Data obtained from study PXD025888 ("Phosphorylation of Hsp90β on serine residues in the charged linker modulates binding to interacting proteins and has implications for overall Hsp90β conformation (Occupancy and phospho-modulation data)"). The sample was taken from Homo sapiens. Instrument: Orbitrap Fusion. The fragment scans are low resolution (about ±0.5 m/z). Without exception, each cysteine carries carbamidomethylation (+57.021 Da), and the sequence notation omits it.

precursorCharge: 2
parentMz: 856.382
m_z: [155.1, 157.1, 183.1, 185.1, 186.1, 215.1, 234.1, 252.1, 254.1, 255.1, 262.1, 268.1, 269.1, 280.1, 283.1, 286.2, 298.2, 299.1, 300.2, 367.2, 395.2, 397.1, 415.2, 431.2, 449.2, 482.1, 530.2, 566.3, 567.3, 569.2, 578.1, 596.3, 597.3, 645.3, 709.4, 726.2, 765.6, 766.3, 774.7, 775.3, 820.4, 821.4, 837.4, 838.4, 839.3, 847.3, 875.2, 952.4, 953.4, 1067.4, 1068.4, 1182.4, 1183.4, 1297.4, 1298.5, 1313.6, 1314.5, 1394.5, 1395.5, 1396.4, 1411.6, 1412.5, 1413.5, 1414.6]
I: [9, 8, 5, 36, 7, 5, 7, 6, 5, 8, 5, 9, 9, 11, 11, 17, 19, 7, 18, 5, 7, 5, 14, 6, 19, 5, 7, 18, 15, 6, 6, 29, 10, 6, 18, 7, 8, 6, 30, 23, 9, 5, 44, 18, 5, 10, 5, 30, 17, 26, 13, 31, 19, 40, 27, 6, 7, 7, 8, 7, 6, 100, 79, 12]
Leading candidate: YK(+8.01)DDDDDQLFYTR(+10.01)
Est. probability: 99%
Close rivals: none in contention
Mods: a heavy SILAC label on K2 and a heavy SILAC label on R13; Molecular formula: C62[13C]12H104N12[15N]6O28; Theoretical neutral mass: 1710.7492 Da; Explained intensity: 73%; From protein: Multifunctional procollagen lysine hydroxylase and glycosyltransferase LH3 (PLOD3, O60568); Position in protein: 185-197; Species: Homo sapiens; Precursor neutral mass: 1710.749 Da; Residues the ladder does not order: none
Ion assignments:
185.1: y(1)
268.1: y(2)-18
283.1: b(2)-17
286.2: y(2)
300.2: b(2)
397.1: b(3)-18
415.2: b(3)
431.2: y(3)-18
449.2: y(3)
530.2: b(4)
596.3: y(4)
597.3: y(4) iso1
645.3: b(5)
709.4: y(5)
774.7: y(12)(2+)
820.4: y(6)-17
821.4: y(6)-17 iso1
837.4: y(6)
838.4: y(6) iso1
875.2: b(7)
952.4: y(7)
953.4: y(7) iso1
1067.4: y(8)
1068.4: y(8) iso1
1182.4: y(9)
1183.4: y(9) iso1
1297.4: y(10)
1298.5: y(10) iso1
1394.5: y(11)-18
1395.5: y(11)-17
1396.4: y(11)-17 iso1
1412.5: y(11)
1413.5: y(11) iso1